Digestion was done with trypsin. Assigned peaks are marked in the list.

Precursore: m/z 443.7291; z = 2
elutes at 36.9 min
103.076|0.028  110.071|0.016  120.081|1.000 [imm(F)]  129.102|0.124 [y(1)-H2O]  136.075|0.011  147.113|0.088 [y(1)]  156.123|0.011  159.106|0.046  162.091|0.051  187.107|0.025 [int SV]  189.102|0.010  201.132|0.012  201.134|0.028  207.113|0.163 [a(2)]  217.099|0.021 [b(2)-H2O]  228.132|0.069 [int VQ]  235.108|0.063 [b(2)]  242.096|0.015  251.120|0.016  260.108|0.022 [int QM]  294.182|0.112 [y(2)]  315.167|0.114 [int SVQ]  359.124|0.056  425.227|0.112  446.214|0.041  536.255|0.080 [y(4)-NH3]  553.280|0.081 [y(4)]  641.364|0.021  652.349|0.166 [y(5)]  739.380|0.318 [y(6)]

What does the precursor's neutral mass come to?
885.444 Da, the result of (m/z minus 1.00728) times 2.

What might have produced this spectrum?
FSVQMFK [0.99]

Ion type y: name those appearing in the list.
y1, y2, y4, y5 and y6.